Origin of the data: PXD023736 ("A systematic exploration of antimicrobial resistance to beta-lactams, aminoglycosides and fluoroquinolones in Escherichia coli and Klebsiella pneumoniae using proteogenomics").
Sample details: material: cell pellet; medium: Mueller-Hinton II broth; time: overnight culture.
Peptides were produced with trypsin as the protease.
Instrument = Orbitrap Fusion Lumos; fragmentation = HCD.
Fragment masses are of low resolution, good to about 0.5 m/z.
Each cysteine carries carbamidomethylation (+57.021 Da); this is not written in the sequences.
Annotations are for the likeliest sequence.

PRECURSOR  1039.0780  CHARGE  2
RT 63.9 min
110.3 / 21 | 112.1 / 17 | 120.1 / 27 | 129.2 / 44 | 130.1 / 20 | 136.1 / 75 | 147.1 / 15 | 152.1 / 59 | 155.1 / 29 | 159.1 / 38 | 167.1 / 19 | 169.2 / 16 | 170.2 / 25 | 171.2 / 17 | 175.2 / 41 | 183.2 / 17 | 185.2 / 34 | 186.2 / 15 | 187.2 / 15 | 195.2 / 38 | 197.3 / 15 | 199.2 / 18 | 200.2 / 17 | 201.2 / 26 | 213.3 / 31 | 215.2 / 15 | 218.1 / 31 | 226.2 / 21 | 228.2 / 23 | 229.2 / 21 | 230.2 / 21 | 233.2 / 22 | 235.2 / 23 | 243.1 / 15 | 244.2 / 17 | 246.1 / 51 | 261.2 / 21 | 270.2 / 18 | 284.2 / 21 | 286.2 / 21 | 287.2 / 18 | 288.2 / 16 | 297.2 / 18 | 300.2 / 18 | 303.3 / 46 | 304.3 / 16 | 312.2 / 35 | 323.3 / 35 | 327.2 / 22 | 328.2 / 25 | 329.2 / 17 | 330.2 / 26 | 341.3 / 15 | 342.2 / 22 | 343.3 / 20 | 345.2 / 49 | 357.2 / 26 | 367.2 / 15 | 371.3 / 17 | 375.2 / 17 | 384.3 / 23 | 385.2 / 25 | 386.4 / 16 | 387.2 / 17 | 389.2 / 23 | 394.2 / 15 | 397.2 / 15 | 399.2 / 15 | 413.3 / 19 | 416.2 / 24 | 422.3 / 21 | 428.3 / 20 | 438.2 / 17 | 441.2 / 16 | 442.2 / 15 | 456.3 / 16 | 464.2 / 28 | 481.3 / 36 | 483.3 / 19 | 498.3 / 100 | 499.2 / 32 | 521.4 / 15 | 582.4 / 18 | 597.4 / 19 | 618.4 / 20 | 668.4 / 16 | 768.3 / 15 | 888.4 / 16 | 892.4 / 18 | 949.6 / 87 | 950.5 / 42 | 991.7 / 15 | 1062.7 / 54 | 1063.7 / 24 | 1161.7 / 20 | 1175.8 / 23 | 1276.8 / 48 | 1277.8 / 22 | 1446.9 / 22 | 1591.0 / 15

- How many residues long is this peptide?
  It has 21 residues.

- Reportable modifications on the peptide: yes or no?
  Modifications to report: none.

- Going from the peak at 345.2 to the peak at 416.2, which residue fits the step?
  Between the peaks lies a gap of 71.0, matching alanine (A), for which the residue mass is 71.0.

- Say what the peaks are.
  175.2: y1
218.1: a2
228.2: b2-18
246.1: b2
327.2: b3-18
328.2: b3-17
345.2: b3
384.3: y3-17
399.2: b4-17
416.2: b4
481.3: y4-17
498.3: y4
499.2: y4 iso1
597.4: y5
668.4: y6
949.6: y9
950.5: y9 iso1
1062.7: y10
1063.7: y10 iso1
1175.8: y11
1276.8: y12
1277.8: y12 iso1
1446.9: y14
1591.0: y16

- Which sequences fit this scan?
  NMVAAGSGITLLPALAVPPER
Confidence in the match: confident
Could also be: nothing close

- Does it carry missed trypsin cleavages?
  No missed cleavages.

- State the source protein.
  Hydrogen peroxide-inducible genes activator (oxyR, P0ACQ6), residues 229 to 249.

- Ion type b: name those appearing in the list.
  b2, b3 and b4.

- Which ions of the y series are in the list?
  y1, y4, y5, y6, y9, y10, y11, y12, y14 and y16.